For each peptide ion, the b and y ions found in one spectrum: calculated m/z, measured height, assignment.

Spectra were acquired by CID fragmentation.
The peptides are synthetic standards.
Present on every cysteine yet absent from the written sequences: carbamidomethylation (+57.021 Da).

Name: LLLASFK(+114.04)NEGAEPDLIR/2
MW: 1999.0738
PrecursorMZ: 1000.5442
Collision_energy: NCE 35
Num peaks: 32
288.203 2 y2+
340.259 3 b3+
401.287 20 y3+
411.297 2 b4+
498.329 2 b5+
516.314 2 y4+
557.280 2 y10++
613.367 100 y5+
645.397 3 b6+
678.349 3 y11++
742.409 31 y6+
751.884 7 y12++
795.400 9 y13++
813.446 14 y7+
830.918 13 y14++
870.468 45 y8+
887.535 40 b7+
913.488 1 b16++
944.002 25 y16++
1113.553 42 y10+
1130.620 14 b9+
1187.642 3 b10+
1258.679 11 b11+
1355.691 21 y11+
1387.722 32 b12+
1502.760 10 y12+
1589.792 14 y13+
1599.801 4 b14+
1660.829 3 y14+
1712.885 2 b15+
1773.913 1 y15+
1825.969 5 b16+

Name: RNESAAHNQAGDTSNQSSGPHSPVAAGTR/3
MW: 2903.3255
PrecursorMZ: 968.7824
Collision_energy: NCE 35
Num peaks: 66
333.188 3 y3+
400.194 6 b3+
404.225 5 y4+
440.705 3 b8++
448.241 5 y9++
475.262 19 y5+
487.226 7 b4+
496.767 3 y10++
504.734 11 b9++
525.278 3 y11++
540.253 2 b10++
558.263 6 b5+
568.763 7 b11++
574.331 8 y6+
612.310 6 y13++
626.277 10 b12++
629.300 26 b6+
671.383 100 y7+
676.801 9 b13++
733.361 6 y15++
758.416 73 y8+
766.359 31 b7+
777.338 14 b15++
827.401 68 y17++
841.367 15 b16++
880.402 24 b8+
884.914 8 y18++
895.474 10 y9+
913.425 6 y19++
928.399 5 b18++
948.943 34 y20++
956.910 54 b19++
992.527 31 y10+
1005.436 4 b20++
1008.461 15 b9+
1049.549 34 y11+
1069.994 15 y22++
1073.966 39 b21++
1079.498 12 b10+
1117.482 30 b22++
1136.581 29 y12+
1138.524 17 y23++
1166.008 2 b23++
1174.042 7 y24++
1209.561 1 y25++
1215.542 11 b24++
1223.613 31 y13+
1251.061 5 b25++
1251.546 88 b12+
1253.077 48 y26++
1286.580 4 b26++
1315.090 3 b27++
1317.598 4 y27++
1351.671 7 y14+
1352.594 4 b13+
1365.614 5 b28++
1439.626 1 b14+
1465.714 4 y15+
1552.746 2 y16+
1553.669 6 b15+
1653.794 11 y17+
1681.727 6 b16+
1768.821 3 y18+
1825.842 2 y19+
1855.791 1 b18+
1896.880 2 y20+

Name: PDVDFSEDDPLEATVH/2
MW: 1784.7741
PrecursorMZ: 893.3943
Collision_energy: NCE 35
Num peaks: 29
255.145 2 y2+
312.155 8 b3+
356.193 11 y3+
427.182 47 b4+
441.222 2 y8++
556.273 11 y5+
574.251 28 b5+
606.773 3 y11++
661.283 12 b6+
669.357 8 y6+
737.820 6 y13++
766.409 100 y7+
787.354 35 y14++
790.325 19 b7+
844.868 19 y15++
881.436 27 y8+
905.352 26 b8+
996.463 51 y9+
1020.379 72 b9+
1117.432 4 b10+
1125.506 35 y10+
1212.538 93 y11+
1230.516 12 b11+
1359.559 58 b12+
1430.596 12 b13+
1474.633 24 y13+
1531.643 8 b14+
1573.702 8 y14+
1630.712 22 b15+

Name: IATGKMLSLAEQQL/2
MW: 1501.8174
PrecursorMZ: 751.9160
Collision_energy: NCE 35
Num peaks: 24
260.160 7 y2+
358.212 1 b7++
388.219 13 y3+
458.270 2 b9++
471.293 2 b5+
493.789 1 b10++
517.262 11 y4+
558.310 4 b11++
588.299 34 y5+
602.333 2 b6+
622.339 14 b12++
659.855 25 y12++
686.369 100 b13++
695.374 5 y13++
701.383 14 y6+
715.417 2 b7+
788.415 1 y7+
802.449 20 b8+
915.533 66 b9+
986.570 52 b10+
1032.539 14 y9+
1115.613 50 b11+
1243.672 25 b12+
1318.703 1 y12+

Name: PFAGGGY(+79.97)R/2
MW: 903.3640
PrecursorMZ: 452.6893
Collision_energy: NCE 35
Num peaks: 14
175.119 2 y1+
245.128 35 b2+
316.166 24 b3+
330.629 6 y6++
373.187 5 b4+
404.163 7 y7++
418.149 2 y2+
430.208 4 b5+
475.170 4 y3+
532.192 15 y4+
589.213 47 y5+
660.250 100 y6+
730.260 1 b7+
807.319 12 y7+

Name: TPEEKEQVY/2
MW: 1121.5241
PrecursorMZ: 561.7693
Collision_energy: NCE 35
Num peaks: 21
182.081 19 y1+
199.108 8 b2+
281.150 12 y2+
328.150 6 b3+
357.669 7 b6++
398.198 4 y6++
409.208 1 y3+
421.698 6 b7++
457.193 67 b4+
462.719 54 y7++
471.232 100 b8++
511.245 70 y8++
538.251 1 y4+
585.288 6 b5+
666.346 9 y5+
714.330 5 b6+
795.388 17 y6+
842.389 25 b7+
924.431 22 y7+
941.457 43 b8+
1021.484 2 y8+

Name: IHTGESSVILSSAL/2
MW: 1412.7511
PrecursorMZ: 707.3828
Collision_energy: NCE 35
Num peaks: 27
203.139 5 y2+
251.150 2 b2+
290.171 5 y3+
352.198 2 b3+
377.203 28 y4+
406.201 2 b8++
409.219 2 b4+
462.743 6 b9++
490.287 33 y5+
519.285 25 b10++
538.262 7 b5+
562.801 10 b11++
603.371 35 y6+
606.317 19 b12++
625.294 12 b6+
641.836 81 b13++
650.841 15 y13++
789.472 1 y8+
811.394 32 b8+
876.504 3 y9+
924.479 85 b9+
1037.563 100 b10+
1062.568 2 y11+
1124.595 44 b11+
1163.615 2 y12+
1211.627 10 b12+
1282.664 3 b13+

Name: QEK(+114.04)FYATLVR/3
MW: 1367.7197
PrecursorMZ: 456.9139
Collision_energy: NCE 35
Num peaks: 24
175.119 4 y1+
194.139 1 y3++
244.663 17 y4++
258.108 4 b2+
274.187 42 y2+
280.182 15 y5++
324.161 7 b4++
361.713 13 y6++
387.271 52 y3+
405.693 37 b5++
435.248 4 y7++
441.211 32 b6++
488.319 100 y4+
491.735 10 b7++
500.246 2 b3+
548.277 11 b8++
556.317 9 y8++
559.356 64 y5+
597.811 3 b9++
620.838 10 y9++
647.315 7 b4+
722.420 8 y6+
810.378 4 b5+
881.415 4 b6+

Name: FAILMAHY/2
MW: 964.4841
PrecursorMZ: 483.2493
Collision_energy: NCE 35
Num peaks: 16
182.081 4 y1+
219.113 59 b2+
319.140 7 y2+
332.197 41 b3+
374.197 23 y6++
390.177 22 y3+
392.712 6 b7++
409.715 2 y7++
445.281 24 b4+
521.218 64 y4+
576.321 11 b5+
634.302 98 y5+
647.359 3 b6+
747.386 100 y6+
784.417 7 b7+
818.423 7 y7+

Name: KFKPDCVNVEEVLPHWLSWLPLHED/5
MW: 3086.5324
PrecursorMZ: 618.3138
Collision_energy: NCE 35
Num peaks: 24
305.645 27 y5++
362.187 7 y6++
400.146 2 y3+
455.227 5 y7++
482.575 7 b12+++
495.247 2 b8++
513.230 2 y4+
520.269 9 b13+++
544.781 7 b9++
609.303 11 b10++
610.283 100 y5+
673.824 7 b11++
698.028 27 b17+++
723.367 27 y6+
727.038 55 b18+++
765.380 20 y12++
779.900 57 b13++
821.922 5 y13++
826.759 32 b20+++
871.457 2 y14++
935.978 5 y15++
1046.538 5 b17++
1090.054 11 b18++
1183.094 7 b19++

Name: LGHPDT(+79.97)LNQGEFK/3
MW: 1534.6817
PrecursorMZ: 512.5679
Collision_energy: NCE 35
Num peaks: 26
171.113 1 b2+
260.629 2 b5++
294.181 7 y2+
304.656 3 y5++
308.172 3 b3+
351.136 1 b6++
361.677 8 y6++
405.224 2 b4+
407.678 5 b7++
418.219 2 y7++
423.224 4 y3+
464.700 100 b8++
480.245 100 y4+
520.251 8 b5+
528.729 4 b9++
557.240 3 b10++
566.240 2 y9++
608.304 8 y5+
614.766 5 y10++
621.761 8 b11++
683.295 13 y11++
695.295 5 b12++
711.806 18 y12++
722.347 7 y6+
814.349 4 b7+
928.392 1 b8+

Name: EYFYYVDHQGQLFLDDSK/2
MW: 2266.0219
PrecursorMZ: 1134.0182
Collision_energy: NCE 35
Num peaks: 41
349.172 13 y3+
440.182 10 b3+
464.199 23 y4+
575.791 9 y10++
577.283 38 y5+
603.245 8 b4+
644.320 5 y11++
701.833 5 y12++
724.351 54 y6+
751.368 5 y13++
766.308 10 b5+
772.346 5 b12++
832.899 16 y14++
837.435 41 y7+
845.880 8 b13++
865.377 9 b6+
902.422 4 b14++
914.431 14 y15++
959.936 9 b15++
965.494 8 y8+
980.404 11 b7+
987.965 56 y16++
1017.449 5 b16++
1022.515 68 y9+
1060.965 10 b17++
1069.497 61 y17++
1117.463 33 b8+
1150.574 22 y10+
1245.521 46 b9+
1287.633 97 y11+
1302.543 14 b10+
1402.660 100 y12+
1430.601 32 b11+
1501.728 52 y13+
1543.685 48 b12+
1664.792 29 y14+
1690.754 32 b13+
1803.838 20 b14+
1827.855 8 y15+
1918.865 27 b15+
1974.923 3 y16+

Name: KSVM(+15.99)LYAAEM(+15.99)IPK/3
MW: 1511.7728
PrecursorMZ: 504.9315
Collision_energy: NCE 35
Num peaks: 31
147.113 4 y1+
216.134 2 b2+
231.623 2 b4++
244.166 72 y2+
288.165 5 b5++
315.203 5 b3+
317.167 8 y5++
352.686 76 y6++
357.250 15 y3+
369.696 73 b6++
388.205 46 y7++
405.215 100 b7++
440.733 34 b8++
462.238 13 b4+
469.736 20 y8++
526.278 4 y9++
575.322 72 b5+
578.772 44 b10++
599.796 7 y10++
633.328 76 y5+
635.315 79 b11++
649.330 4 y11++
683.841 31 b12++
692.846 6 y12++
704.365 99 y6+
738.385 51 b6+
775.402 92 y7+
809.423 34 b7+
880.460 10 b8+
938.465 3 y8+
1156.538 2 b10+